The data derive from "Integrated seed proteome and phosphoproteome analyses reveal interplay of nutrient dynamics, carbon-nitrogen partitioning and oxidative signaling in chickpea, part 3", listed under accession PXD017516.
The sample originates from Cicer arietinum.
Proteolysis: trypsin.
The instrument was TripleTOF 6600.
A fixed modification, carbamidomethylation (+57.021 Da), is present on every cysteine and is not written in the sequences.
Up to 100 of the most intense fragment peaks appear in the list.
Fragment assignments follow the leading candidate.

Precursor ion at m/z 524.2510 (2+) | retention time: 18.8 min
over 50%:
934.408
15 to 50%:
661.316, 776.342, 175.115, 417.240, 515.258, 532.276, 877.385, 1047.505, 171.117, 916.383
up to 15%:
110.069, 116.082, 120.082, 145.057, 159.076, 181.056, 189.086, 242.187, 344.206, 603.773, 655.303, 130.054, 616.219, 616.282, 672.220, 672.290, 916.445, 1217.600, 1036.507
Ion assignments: 417.24 = y3 +IER, 532.28 = y4 +D, 661.32 = y5 +E, 776.34 = y6 +D, 877.39 = y7 +T, 934.41 = y8 +G, 916.38 = y8-H2O, 159.08 = GT internal
Best candidate: LGTDEDIER
Reliability: very strong
PTMs: none | Monoisotopic mass: 1046.4880 Da | Explained intensity: 54% | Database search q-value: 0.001 | From protein: Uncharacterized protein LOC101506432 isoform X1 (LOC101506432, A0A3Q7YFM7) | Measured neutral mass: 1046.487 Da | Order not shown by the fragments: I7-R9